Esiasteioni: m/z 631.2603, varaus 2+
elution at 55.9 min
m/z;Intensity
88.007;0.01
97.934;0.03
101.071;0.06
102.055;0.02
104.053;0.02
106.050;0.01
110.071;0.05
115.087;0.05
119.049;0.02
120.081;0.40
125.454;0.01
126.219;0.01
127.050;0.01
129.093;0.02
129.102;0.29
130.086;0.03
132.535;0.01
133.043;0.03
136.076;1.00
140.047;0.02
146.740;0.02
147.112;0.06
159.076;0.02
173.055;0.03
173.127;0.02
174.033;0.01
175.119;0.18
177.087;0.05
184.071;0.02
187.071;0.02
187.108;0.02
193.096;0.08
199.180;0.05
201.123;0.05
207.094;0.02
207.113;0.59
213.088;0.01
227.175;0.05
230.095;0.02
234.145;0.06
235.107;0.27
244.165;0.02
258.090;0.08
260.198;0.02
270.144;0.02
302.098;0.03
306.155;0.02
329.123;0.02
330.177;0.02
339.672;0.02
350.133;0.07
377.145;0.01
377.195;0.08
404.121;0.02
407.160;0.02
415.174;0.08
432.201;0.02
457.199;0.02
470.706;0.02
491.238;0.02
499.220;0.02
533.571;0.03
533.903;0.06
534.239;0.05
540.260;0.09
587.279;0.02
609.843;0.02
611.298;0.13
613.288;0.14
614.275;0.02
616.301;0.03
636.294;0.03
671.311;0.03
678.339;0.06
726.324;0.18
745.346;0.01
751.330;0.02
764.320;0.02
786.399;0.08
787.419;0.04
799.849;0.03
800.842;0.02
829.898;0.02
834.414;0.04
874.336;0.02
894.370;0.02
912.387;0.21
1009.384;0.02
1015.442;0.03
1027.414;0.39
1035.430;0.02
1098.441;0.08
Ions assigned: y1 +R (175.119), y2 +M (306.155), y3 +A (377.195), y4 +Y (540.260), y5 +A (611.298), y6 +D (726.324), y8 +GE (912.387), y9 +D (1027.414), y10 +A (1098.441), b2 +YA (235.107), b3 +D (350.133), b4 +G (407.160), y8-18 (894.370), a2 (207.113), internal-AD-28 (159.076), internal-DG (173.055), internal-AD (187.071), internal-DGE (302.098), Imm-E (102.055), Imm-M (104.053), Imm-Y (136.076)
Top candidate: YADGEDAYAMR
P(correct): 0.99
Mods: none | Molecular formula: C53H76N14O20S | Theoretical neutral mass: 1260.5081 Da | Matched intensity: 55% | Bond coverage: 10 of 10 | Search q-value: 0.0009 | From protein: N-terminal amino-acid N(alpha)-acetyltransferase NatA (NEMVEDRAFT_v1g230324, A7SJ87) | Protein's organism: Nematostella vectensis | Measured neutral mass: 1260.506 Da | Residues whose order the peaks leave open: none

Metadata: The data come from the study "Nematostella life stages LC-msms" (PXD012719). Derived from Nematostella vectensis. Enzyme used for proteolysis: trypsin. Spectra from Q Exactive, fragmentation method HCD.